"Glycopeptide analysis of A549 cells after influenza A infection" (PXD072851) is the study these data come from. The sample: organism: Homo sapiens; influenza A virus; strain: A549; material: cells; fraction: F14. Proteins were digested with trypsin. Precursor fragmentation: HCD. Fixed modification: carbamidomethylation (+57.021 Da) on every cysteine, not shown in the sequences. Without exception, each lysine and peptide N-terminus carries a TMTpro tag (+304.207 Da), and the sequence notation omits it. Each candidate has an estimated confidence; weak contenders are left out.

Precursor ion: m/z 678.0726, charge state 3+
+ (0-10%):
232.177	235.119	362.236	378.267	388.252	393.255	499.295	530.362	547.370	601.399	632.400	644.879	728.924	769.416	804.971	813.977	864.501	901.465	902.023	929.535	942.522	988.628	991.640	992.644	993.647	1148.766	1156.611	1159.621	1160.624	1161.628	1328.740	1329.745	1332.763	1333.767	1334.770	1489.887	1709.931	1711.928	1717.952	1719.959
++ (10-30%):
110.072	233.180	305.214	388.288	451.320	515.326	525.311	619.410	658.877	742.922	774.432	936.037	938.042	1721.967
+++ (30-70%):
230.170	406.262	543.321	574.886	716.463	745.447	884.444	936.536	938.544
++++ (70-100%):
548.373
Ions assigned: 451.320 [y1]; 548.373 [y2]; 619.410 [y3]; 716.463 [y4]; 1148.766 [y5]; 574.886 [y5 2+]; 632.400 [y6 2+]; 1489.887 [y8]; 745.447 [y8 2+]; 813.977 [y9 2+]; 406.262 [b1]; 543.321 [b2]; 769.416 [b4]; 884.444 [b5]; 658.877 [b6 2+]; 742.922 [b8 2+]; 530.362 [y2-H2O]; 601.399 [y3-H2O]; 804.971 [y9-H2O 2+]; 525.311 [b2-H2O]; 378.267 [a1]; 515.326 [a2]; 235.119 [int(HP)]; 774.432 [int(PEDK)]; 942.522 [int(PEDKPA)]; 110.072 [immonium H]; 305.214 [whole tag]
Plausible peptides:
#1 THPEDKPAPK: 0.99
Formula: C73[13C]21H153N17[15N]6O25; Theoretical neutral mass: 2031.1935 Da; Share of listed intensity explained: 62%; Backbone bonds with an ion: 8 of 9; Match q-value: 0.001; Source protein: 5'-3' exoribonuclease 2 (XRN2, Q9H0D6); Protein positions: 63-72; Protein's organism: Homo sapiens; Measured neutral mass: 2031.196 Da